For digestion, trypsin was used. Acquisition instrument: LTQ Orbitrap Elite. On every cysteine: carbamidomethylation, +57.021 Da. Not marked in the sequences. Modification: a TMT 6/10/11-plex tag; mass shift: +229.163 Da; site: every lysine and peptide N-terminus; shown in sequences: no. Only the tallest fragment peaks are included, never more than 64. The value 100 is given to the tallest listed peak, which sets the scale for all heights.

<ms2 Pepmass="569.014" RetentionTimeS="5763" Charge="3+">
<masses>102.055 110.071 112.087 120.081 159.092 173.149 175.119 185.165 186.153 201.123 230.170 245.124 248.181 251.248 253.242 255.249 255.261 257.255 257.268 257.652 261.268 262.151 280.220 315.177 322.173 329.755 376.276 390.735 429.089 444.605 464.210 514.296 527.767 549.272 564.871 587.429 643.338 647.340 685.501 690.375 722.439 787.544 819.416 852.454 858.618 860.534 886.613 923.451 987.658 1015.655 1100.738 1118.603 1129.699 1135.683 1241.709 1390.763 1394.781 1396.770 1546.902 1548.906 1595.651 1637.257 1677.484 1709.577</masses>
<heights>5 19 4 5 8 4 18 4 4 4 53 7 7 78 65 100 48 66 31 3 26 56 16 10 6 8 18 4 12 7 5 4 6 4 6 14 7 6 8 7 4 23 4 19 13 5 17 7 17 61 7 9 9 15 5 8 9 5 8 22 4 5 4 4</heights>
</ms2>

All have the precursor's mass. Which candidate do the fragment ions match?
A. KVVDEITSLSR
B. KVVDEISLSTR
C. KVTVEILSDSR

C
How many b and y ions does each candidate match? 5 for A, 3 for B and 12 for C.

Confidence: 99%
Labelled peaks:
1015.655: b5
262.151: y2
230.170: whole tag
787.544: b3
175.119: y1
987.658: a5
886.613: b4
587.429: b1
858.618: a4
1118.603: y10
245.124: y2-NH3
690.375: y6
564.871: b6++
102.055: imm. E
464.210: y4
112.087: imm. R-NH3
819.416: y7
722.439: b9++